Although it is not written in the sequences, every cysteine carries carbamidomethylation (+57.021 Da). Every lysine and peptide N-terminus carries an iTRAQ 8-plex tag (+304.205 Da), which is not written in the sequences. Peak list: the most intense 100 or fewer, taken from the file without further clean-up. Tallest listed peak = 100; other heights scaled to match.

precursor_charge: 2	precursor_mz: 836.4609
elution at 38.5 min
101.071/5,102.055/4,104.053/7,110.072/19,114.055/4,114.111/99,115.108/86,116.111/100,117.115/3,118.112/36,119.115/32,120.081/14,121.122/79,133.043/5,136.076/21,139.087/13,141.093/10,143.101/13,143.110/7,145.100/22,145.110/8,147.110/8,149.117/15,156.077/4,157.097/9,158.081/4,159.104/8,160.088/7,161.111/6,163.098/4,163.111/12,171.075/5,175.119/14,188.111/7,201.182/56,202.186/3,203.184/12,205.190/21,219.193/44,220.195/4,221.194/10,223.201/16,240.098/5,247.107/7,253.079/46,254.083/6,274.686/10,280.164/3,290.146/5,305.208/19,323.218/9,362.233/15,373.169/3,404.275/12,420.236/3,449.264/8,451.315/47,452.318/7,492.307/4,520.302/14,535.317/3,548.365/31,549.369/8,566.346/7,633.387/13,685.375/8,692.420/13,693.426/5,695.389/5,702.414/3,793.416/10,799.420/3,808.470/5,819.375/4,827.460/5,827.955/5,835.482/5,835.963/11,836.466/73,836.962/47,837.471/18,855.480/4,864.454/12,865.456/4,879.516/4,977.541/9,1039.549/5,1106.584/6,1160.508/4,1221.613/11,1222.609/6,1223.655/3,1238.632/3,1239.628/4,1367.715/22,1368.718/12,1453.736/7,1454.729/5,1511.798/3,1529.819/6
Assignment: GSALCALEDK
How sure: 0.99
PTMs: only the fixed ones
Molecular formula: C57[13C]14H122N18[15N]2O23S
Calculated mass: 1670.9123 Da
Precursor error: -3.0 ppm
Share of listed intensity explained: 53%
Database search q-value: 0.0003
Species: Penaeus vannamei
Precursor neutral mass: 1670.907 Da
Annotation: 102.055 (immonium E), 114.111 (tag reporter), 115.108 (tag reporter), 116.111 (tag reporter), 117.115 (tag reporter), 118.112 (tag reporter), 119.115 (tag reporter), 121.122 (tag reporter), 133.043 (immonium C(cam)), 362.233 (b1), 449.264 (b2), 451.315 (y1), 452.318 (y1 iso1), 492.307 (a3), 520.302 (b3), 566.346 (y2), 633.387 (b4), 695.389 (y3), 793.416 (b5), 808.470 (y4), 827.460 (p-H2O++), 827.955 (p-H2O++ iso1), 836.466 (p++), 836.962 (p++ iso1), 837.471 (p++ iso2), 864.454 (b6), 865.456 (b6 iso1), 879.516 (y5), 977.541 (b7), 1039.549 (y6), 1106.584 (b8), 1221.613 (b9), 1222.609 (b9 iso1), 1223.655 (y8)

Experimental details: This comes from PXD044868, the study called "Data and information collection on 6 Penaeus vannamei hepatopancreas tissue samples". The sample was taken from Penaeus vannamei. Conditions of this sample: material: hepatopancreas; treatment: white spot syndrome virus infection; time: 12 h post infection. Digestion: trypsin. Measured on Q Exactive HF.